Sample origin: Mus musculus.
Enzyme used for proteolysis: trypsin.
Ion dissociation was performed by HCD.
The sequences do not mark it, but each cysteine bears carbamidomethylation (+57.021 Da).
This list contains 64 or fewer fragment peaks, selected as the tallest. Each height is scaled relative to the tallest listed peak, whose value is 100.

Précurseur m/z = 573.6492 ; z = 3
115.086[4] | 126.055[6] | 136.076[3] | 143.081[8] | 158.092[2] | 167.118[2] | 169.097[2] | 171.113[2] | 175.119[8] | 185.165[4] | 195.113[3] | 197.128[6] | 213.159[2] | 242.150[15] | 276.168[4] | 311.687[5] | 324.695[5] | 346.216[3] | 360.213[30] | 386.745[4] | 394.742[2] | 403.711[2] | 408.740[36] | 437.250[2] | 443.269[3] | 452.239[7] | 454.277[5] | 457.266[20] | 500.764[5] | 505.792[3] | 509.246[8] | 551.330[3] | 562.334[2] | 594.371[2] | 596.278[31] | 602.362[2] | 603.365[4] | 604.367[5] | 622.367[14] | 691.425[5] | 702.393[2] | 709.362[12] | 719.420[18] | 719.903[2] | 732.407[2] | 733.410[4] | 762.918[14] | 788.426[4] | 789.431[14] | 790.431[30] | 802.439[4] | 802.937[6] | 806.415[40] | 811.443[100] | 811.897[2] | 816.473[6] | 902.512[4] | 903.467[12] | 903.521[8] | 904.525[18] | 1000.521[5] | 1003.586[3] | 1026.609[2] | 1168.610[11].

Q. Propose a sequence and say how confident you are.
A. PPSLRPAPPPISGGGYR (high)

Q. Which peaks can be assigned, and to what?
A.
* 811.44 = y16^2
* 806.42 = y8
* 408.74 = b8^2
* 596.28 = y6
* 360.21 = b7^2
* 457.27 = b9^2
* 719.42 = b7
* 622.37 = int(PSLRPA)
* 762.92 = y15^2
* 709.36 = y7
* 903.47 = y9
* 1168.61 = y12
* 175.12 = y1
* 509.25 = y5
* 452.24 = y9^2
* 816.47 = b8
* 802.94 = y16-17^2
* 454.28 = int(PSLR)
* 1000.52 = y10
* 324.70 = b6^2
* 691.43 = a7
* 500.76 = y10^2
* 276.17 = b5^2
* 802.44 = y16-18^2
* 505.79 = b10^2
* 195.11 = b2
* 551.33 = b5
* 136.08 = immonium Y
* 167.12 = a2
* 169.10 = int(PA)
* 403.71 = y8^2
* 158.09 = y1-17
* 702.39 = b7-17
* 562.33 = b11^2

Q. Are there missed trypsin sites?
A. No site was missed.